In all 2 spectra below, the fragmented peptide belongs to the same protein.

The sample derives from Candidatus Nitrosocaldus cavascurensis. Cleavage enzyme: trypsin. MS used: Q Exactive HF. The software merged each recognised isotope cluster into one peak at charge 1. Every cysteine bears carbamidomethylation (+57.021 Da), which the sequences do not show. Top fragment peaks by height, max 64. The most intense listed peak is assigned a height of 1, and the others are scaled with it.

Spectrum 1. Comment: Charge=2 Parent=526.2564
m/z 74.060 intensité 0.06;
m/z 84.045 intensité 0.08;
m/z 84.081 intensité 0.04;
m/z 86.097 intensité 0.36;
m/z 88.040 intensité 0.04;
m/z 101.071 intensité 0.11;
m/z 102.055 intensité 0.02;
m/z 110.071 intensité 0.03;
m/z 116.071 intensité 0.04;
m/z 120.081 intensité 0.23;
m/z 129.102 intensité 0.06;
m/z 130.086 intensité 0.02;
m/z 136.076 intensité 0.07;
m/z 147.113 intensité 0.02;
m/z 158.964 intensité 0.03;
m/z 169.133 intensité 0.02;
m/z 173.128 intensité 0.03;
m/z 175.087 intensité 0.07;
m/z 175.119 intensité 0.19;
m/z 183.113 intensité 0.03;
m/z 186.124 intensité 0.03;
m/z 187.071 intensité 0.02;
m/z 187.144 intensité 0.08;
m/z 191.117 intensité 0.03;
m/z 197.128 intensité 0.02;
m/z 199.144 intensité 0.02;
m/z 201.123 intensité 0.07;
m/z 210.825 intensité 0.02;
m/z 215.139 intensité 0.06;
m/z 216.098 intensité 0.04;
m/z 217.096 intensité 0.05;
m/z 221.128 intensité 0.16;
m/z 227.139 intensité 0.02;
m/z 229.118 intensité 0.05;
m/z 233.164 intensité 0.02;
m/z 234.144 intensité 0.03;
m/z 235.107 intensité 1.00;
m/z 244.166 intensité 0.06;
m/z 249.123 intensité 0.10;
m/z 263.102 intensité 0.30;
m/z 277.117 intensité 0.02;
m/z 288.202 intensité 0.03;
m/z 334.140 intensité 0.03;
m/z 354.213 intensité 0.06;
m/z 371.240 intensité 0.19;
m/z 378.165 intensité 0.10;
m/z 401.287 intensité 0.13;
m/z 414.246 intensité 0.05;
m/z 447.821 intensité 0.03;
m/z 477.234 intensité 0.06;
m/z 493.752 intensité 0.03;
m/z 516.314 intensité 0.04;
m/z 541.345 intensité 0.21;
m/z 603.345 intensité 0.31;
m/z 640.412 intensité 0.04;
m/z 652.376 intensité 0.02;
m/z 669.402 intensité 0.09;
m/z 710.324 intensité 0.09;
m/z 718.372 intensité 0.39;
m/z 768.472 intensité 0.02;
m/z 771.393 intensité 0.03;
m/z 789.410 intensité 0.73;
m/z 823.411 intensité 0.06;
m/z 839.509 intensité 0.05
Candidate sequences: {"DFADSDIIR": "99%"}
Ion assignments: 86.097 (imm(L/I)) | 88.040 (a1) | 120.081 (imm(F)) | 175.119 (y1) | 187.071 (int AD) | 201.123 (int DI-28) | 229.118 (int DI) | 235.107 (a2) | 263.102 (b2) | 288.202 (y2) | 334.140 (b3) | 401.287 (y3) | 516.314 (y4) | 603.345 (y5) | 718.372 (y6) | 771.393 (y7-18) | 789.410 (y7)

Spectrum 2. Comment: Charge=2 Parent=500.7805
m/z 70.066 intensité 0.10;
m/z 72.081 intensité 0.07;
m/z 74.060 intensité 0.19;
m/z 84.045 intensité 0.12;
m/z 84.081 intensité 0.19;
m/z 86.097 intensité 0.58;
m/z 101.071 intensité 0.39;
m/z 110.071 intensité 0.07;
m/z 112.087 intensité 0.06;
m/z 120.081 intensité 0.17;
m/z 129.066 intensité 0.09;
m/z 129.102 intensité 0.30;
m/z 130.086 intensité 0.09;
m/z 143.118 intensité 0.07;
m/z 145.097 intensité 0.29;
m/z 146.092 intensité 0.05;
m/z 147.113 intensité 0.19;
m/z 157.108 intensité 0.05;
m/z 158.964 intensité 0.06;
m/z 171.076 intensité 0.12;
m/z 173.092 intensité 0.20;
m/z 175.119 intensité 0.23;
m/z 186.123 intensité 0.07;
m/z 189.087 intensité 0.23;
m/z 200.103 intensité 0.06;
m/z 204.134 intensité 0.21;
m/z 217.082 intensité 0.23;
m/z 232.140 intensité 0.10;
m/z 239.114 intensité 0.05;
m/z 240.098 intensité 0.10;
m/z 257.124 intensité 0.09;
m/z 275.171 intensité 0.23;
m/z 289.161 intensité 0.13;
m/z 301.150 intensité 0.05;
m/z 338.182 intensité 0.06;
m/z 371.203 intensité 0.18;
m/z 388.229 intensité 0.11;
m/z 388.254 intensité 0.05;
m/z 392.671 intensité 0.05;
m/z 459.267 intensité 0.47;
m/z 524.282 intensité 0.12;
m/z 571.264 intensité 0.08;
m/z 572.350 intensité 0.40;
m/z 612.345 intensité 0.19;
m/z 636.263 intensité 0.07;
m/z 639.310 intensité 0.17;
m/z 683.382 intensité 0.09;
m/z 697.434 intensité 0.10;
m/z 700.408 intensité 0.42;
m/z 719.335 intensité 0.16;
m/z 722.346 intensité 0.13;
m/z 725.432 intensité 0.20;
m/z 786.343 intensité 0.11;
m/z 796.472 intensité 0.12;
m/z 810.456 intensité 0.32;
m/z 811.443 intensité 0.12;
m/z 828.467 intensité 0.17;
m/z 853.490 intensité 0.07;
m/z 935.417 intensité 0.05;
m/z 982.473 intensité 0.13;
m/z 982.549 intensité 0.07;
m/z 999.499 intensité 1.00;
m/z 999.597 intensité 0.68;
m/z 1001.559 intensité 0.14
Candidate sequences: {"TAQQIAVNR": "99%"}
Ion assignments: 72.081 (imm(V)) | 74.060 (a1) | 84.045 (imm(Q-17)) | 86.097 (imm(L/I)) | 101.071 (imm(Q)) | 112.087 (imm(R-17)) | 145.097 (a2) | 157.108 (y1-18) | 173.092 (b2) | 175.119 (y1) | 289.161 (y2) | 301.150 (b3) | 371.203 (y3-17) | 388.229 (y3) | 459.267 (y4) | 524.282 (b5-18) | 572.350 (y5) | 683.382 (y6-17) | 700.408 (y6) | 811.443 (y7-17) | 828.467 (y7)

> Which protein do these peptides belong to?
Uncharacterized protein (NCAV_0122, A0A2K5ANV6).

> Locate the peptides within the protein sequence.
TAQQIAVNR (326-334), DFADSDIIR (396-404).

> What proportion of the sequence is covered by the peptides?
2% coverage, from 18 of 939 residues.